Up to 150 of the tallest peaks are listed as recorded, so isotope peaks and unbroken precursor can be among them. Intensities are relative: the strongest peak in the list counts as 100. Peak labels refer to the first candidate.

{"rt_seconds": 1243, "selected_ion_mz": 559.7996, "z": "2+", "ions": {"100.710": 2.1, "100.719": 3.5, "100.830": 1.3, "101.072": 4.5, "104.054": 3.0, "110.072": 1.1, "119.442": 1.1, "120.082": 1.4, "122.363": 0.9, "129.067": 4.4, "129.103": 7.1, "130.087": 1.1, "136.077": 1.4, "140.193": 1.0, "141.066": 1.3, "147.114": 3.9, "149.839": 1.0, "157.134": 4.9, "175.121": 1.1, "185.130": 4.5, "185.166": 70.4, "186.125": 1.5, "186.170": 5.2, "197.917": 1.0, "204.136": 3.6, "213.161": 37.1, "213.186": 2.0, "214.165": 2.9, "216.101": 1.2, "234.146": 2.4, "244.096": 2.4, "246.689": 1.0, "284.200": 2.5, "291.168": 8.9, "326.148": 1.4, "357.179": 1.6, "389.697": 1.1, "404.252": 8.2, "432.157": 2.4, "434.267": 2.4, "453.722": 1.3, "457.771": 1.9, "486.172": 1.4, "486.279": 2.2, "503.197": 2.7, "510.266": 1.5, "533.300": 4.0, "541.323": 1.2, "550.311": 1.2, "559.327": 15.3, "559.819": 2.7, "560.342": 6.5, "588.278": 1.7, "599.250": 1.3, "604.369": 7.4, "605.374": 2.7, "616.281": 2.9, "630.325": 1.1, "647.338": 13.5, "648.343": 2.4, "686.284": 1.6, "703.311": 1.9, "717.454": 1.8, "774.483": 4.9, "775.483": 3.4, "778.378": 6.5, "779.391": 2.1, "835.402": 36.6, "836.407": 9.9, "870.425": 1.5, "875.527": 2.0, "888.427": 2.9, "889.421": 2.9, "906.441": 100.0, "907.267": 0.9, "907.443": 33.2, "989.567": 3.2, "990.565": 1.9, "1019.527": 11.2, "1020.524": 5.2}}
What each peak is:
  147.114 y1 +K
  204.136 y2 +G
  291.168 y3 +S
  404.252 y4 +L
  533.300 y5 +E
  647.338 y6 +N
  778.378 y7 +M
  389.697 y7(2+)
  835.402 y8 +G
  906.441 y9 +A
  453.722 y9(2+)
  1019.527 y10 +L
  510.266 y10(2+)
  213.161 b2 +VL
  284.200 b3 +A
  129.103 y1-H2O
  130.087 y1-NH3
  186.125 y2-H2O
  888.427 y9-H2O
  889.421 y9-NH3
  185.166 a2
  101.072 int. AG-CO
  129.067 int. AG
  157.134 int. LA-CO
  185.130 int. LA
  216.101 int. NE-CO
  244.096 int. NE
  357.179 int. NEL
  432.157 int. GMNE
  104.054 imm M
  186.170 a2 13C
  214.165 b2 13C
  648.343 y6 13C
  836.407 y8 13C
  907.443 y9 13C
  1020.524 y10 13C
Best hit: VLAGMNELSGK
Est. probability: 0.99
PTMs: none
Chemical formula: C47H83N13O16S
Theoretical neutral mass: 1117.5801 Da
Explained intensity: 80%
Bond coverage: 10 of 10
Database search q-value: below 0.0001
From protein: Methyl-accepting chemotaxis protein (C3Y92_16180, A0A4P6HPR1)
Residues: 314-324
Measured neutral mass: 1117.585 Da
Residues whose order the peaks leave open: none

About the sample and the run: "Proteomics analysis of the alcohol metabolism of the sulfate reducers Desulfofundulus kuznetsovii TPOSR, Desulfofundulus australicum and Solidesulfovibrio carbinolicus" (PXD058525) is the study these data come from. Sample details: material: cells; genotype: wild type; treatment: electron donor: ethanol; dose: 20 mM; medium: sulfate basal medium with cobalt and vitamin B12; time: mid-exponential phase. Peptides were generated by digestion with trypsin. These are HCD spectra acquired on Orbitrap Exploris 480.